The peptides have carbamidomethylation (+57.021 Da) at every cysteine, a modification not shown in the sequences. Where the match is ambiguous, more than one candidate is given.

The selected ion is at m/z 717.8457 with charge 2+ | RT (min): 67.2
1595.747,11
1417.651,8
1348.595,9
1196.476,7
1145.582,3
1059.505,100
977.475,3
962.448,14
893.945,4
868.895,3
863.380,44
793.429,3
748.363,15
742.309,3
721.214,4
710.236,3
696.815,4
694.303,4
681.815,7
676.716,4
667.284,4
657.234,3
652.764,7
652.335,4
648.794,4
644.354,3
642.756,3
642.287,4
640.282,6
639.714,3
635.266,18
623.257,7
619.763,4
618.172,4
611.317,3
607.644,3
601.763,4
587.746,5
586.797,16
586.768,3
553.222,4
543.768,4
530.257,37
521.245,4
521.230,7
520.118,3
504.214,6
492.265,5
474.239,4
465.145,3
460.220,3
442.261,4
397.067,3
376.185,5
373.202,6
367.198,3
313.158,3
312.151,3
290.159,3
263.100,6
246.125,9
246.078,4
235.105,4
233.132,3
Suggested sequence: DFLPVDINSSDGR
Chance of being right: 99%
Theoretical neutral mass: 1433.6787 Da
Error: -1.3 ppm
Matched intensity: 54%
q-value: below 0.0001
Observed mass: 1433.677 Da
Order not fixed by the main ion series: D1-F2, S9-R13
Peak identities: 521.230 = y5, 635.266 = y6, 748.363 = y7, 863.380 = y8, 962.448 = y9, 1059.505 = y10, 530.257 = y10^2, 586.797 = y11^2, 263.100 = b2, 376.185 = b3, 521.245 = y10-H2O^2, 235.105 = a2

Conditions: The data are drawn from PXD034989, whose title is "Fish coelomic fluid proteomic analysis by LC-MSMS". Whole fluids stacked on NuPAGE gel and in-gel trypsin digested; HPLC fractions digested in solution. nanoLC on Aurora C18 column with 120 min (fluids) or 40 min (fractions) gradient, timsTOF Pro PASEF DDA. Protease used: trypsin. The experiment used timsTOF Pro as its mass spectrometer.